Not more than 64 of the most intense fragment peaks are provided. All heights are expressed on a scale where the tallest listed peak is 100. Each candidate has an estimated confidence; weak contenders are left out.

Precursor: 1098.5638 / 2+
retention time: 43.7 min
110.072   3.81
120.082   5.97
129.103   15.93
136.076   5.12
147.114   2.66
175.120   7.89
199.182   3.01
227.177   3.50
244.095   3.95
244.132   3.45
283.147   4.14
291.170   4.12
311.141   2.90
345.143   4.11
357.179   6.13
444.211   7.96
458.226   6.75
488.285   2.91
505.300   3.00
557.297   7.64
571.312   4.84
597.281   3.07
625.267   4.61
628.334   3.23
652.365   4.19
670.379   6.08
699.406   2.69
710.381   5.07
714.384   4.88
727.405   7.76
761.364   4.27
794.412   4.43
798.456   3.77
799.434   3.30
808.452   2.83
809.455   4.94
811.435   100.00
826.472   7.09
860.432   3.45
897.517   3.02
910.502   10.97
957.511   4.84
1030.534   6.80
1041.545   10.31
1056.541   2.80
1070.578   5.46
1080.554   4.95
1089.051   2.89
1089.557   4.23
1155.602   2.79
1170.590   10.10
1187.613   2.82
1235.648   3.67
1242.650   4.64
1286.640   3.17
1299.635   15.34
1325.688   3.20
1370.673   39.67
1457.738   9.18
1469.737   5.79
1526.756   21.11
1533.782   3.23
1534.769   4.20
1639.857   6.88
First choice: VTNELLGVAEEMVPPEEALR, 0.90
PTMs: none; Protein match: GAF domain-containing protein (DVU_2487, Q728W5); Position in protein: 102-121; Protein's organism: Nitratidesulfovibrio vulgaris; Observed mass: 2195.113 Da; Residues the ladder does not order: V1-E4, P15-E16, E17-L19
Peak labels: y1 175.120, y4 488.285, y6 714.384, y7 811.435, y8 910.502, y9 1041.545, y10 1170.590, y11 1299.635, y12 1370.673, y13 1469.737, y14 1526.756, y15 1639.857, b4 444.211, b5 557.297, b6 670.379, b7 727.405, b8 826.472, b9 897.517, b11 1155.602, b12 1286.640, y7-NH3 794.412, b6-H2O 652.365, b7-NH3 710.381, b8-H2O 808.452, b8-NH3 809.455, a7 699.406, parent-H2O^2 1089.557, internal LL-CO 199.182, internal LL 227.177, internal NE 244.095, internal TNE 345.143, internal NEL 357.179, internal TNEL 458.226

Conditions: The study covers Nitratidesulfovibrio vulgaris str. Hildenborough and Methanococcus maripaludis S2. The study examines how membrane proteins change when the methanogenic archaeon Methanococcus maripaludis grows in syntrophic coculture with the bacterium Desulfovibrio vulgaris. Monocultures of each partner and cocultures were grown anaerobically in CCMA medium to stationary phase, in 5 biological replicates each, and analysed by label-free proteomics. Recorded for this sample: material: whole cells; medium: CCMA medium, anaerobic, 37 °C; time: stationary phase. Protease: trypsin. Instrument: Orbitrap Exploris 480; fragmentation: HCD.